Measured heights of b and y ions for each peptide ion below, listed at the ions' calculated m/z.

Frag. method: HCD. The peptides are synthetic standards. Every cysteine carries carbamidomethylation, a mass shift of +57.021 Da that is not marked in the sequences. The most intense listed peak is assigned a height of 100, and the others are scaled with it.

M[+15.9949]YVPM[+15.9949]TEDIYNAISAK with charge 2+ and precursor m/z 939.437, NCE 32
147.113   5 [y_1]
218.150   4 [y_2]
305.182   18 [y_3]
311.106   86 [b_2]
410.174   100 [b_3]
418.266   6 [y_4]
489.303   5 [y_5]
603.346   11 [y_6]
734.853   26 [y_13++]
766.409   15 [y_7]
784.387   3 [y_14++]
879.493   8 [y_8]
994.520   8 [y_9]
1123.563   5 [y_10]
1224.611   13 [y_11]
1371.646   2 [y_12]
1468.699   27 [y_13]

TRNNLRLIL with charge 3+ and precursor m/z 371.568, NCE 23
132.102   22 [y_1]
245.186   2 [y_2]
372.199   4 [b_3]
378.217   27 [b_6++]
434.759   50 [b_7++]
486.242   10 [b_4]
491.301   100 [b_8++]
514.371   12 [y_4]

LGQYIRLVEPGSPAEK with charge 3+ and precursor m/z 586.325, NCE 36
147.113   25 [y_1]
171.113   23 [b_2]
276.155   26 [y_2]
299.171   14 [b_3]
343.179   30 [y_7++]
347.193   9 [y_3]
366.214   13 [b_6++]
422.756   1 [b_7++]
444.245   93 [y_4]
462.235   4 [b_4]
531.277   17 [y_5]
588.299   30 [y_6]
591.828   8 [y_11++]
648.370   14 [y_12++]
657.364   8 [b_12++]
685.352   100 [y_7]
729.901   25 [y_13++]
731.420   27 [b_6]
793.930   8 [y_14++]
814.394   16 [y_8]
822.441   36 [y_15++]
844.504   16 [b_7]
913.463   4 [y_9]
943.572   10 [b_8]
1026.547   2 [y_10]
1072.615   15 [b_9]
1182.648   7 [y_11]
1313.721   4 [b_12]

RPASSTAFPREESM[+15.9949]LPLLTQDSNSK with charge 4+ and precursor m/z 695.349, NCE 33
147.113   12 [y_1]
234.145   4 [y_2]
390.180   5 [y_7++]
409.711   5 [b_8++]
435.220   8 [y_4]
550.247   20 [y_5]
551.791   14 [y_10++]
600.310   5 [b_6]
665.331   16 [b_12++]
671.347   19 [b_7]
678.305   20 [y_6]
708.847   26 [b_13++]
779.353   52 [y_7]
782.365   100 [b_14++]
818.416   8 [b_8]
838.907   79 [b_15++]
892.437   28 [y_8]
943.975   27 [b_17++]
1000.517   5 [b_18++]
1005.521   10 [y_9]
1102.574   29 [y_10]

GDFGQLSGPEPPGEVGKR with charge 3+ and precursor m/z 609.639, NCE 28
173.056   3 [b_2]
175.119   4 [y_1]
320.124   6 [b_3]
360.235   3 [y_3]
371.714   8 [y_7++]
377.146   6 [b_4]
420.240   100 [y_8++]
459.304   4 [y_4]
505.204   8 [b_5]
533.288   18 [y_10++]
561.799   36 [y_11++]
605.315   68 [y_12++]
618.288   10 [b_6]
645.368   5 [y_6]
661.857   45 [y_13++]
705.320   4 [b_7]
725.886   8 [y_14++]
742.421   24 [y_7]
754.397   34 [y_15++]
762.342   2 [b_8]
827.931   9 [y_16++]
839.473   53 [y_8]
968.516   2 [y_9]
988.437   4 [b_10]
1065.569   4 [y_10]
1122.590   3 [y_11]
1209.622   3 [y_12]

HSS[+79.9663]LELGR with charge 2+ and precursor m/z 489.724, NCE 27
175.119   32 [y_1]
225.098   100 [b_2]
232.140   24 [y_2]
345.224   50 [y_3]
392.097   9 [b_3]
474.267   25 [y_4]
587.351   55 [y_5]
634.223   26 [b_5]
754.349   40 [y_6]
841.382   34 [y_7]

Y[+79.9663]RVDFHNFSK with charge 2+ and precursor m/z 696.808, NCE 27
147.113   19 [y_1]
234.145   31 [y_2]
381.213   25 [y_3]
400.138   6 [b_2]
449.684   11 [b_6++]
495.256   32 [y_4]
499.206   6 [b_3]
506.705   100 [b_7++]
580.240   83 [b_8++]
614.233   66 [b_4]
623.756   68 [b_9++]
761.302   22 [b_5]
779.383   43 [y_6]
894.410   6 [y_7]
898.361   47 [b_6]
1012.404   37 [b_7]
1159.472   28 [b_8]

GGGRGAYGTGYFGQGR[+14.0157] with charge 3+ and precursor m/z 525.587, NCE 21
193.101   5 [b_5++]
246.156   6 [y_2]
289.656   43 [y_5++]
338.662   1 [b_8++]
371.188   14 [y_6++]
374.215   11 [y_3]
389.186   7 [b_9++]
399.698   10 [y_7++]
417.696   14 [b_10++]
431.236   99 [y_4]
450.222   3 [y_8++]
456.231   3 [b_6]
478.733   2 [y_9++]
499.228   27 [b_11++]
572.762   17 [b_12++]
578.305   100 [y_5]
601.273   2 [b_13++]
619.295   8 [b_7]
665.302   2 [b_14++]
676.316   10 [b_8]
741.368   17 [y_6]
777.364   16 [b_9]
798.389   20 [y_7]
834.385   39 [b_10]
956.458   2 [y_9]
997.449   30 [b_11]

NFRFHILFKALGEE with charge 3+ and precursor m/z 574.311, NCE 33
148.060   53 [y_1]
334.124   3 [y_3]
351.677   78 [b_5++]
408.219   43 [b_6++]
418.220   5 [b_3]
464.761   14 [b_7++]
510.292   4 [y_9++]
518.246   4 [y_5]
538.295   12 [b_8++]
565.288   8 [b_4]
602.343   9 [b_9++]
637.861   20 [b_10++]
646.341   19 [y_6]
694.404   9 [b_11++]
702.347   100 [b_5]
722.914   6 [b_12++]
730.406   4 [y_12++]
787.436   15 [b_13++]
793.409   28 [y_7]
815.431   17 [b_6]
906.493   34 [y_8]
928.515   10 [b_7]
1019.577   5 [y_9]
1075.584   8 [b_8]

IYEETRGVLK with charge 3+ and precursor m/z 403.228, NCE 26
147.113   10 [y_1]
260.197   4 [y_2]
277.155   3 [b_2]
337.221   4 [y_6++]
401.743   5 [y_7++]
466.264   44 [y_8++]
547.796   100 [y_9++]
673.436   3 [y_6]
802.478   7 [y_7]
931.521   3 [y_8]
948.479   9 [b_8]